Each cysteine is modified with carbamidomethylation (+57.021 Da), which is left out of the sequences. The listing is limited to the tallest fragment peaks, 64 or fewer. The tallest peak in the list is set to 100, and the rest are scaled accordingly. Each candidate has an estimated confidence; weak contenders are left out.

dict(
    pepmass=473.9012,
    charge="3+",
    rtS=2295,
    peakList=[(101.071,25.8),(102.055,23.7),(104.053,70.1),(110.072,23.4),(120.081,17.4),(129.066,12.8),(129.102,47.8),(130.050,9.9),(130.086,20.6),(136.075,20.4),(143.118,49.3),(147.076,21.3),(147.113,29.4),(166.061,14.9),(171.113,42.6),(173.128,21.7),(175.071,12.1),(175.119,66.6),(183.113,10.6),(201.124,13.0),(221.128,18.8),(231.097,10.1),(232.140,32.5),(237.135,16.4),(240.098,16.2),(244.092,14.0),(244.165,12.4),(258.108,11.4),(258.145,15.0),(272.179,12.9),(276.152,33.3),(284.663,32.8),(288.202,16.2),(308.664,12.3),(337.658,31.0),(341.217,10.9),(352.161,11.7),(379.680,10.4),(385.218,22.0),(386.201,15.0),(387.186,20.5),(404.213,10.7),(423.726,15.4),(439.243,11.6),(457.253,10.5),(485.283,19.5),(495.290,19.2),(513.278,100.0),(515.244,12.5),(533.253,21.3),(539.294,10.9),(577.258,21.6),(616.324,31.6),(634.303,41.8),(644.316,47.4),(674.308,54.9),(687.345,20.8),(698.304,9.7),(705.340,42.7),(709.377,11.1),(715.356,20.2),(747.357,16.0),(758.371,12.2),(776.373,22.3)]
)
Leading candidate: IRDQMAATEQEK
Confidence: 99%
Modifications: none | Monoisotopic mass: 1418.6824 Da | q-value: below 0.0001 | Observed mass: 1418.682 Da
Peak labels:
101.071  immonium Q
102.055  immonium E
104.053  immonium M
129.102  y1-18
130.086  y1-17
147.113  y1
258.145  y2-18
276.152  y2
385.218  b3
386.201  y3-18
387.186  y3-17
404.213  y3
485.283  a4
513.278  b4
515.244  y4-18
533.253  y4
616.324  a5
634.303  y5
644.316  b5
705.340  y6
715.356  b6
758.371  y7-18
776.373  y7

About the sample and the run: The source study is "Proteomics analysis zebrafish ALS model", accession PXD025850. Sample: Danio rerio. Sample details: material: whole larvae; time: 6 days post fertilization. Digestion protease: trypsin. MS instrument: Q Exactive.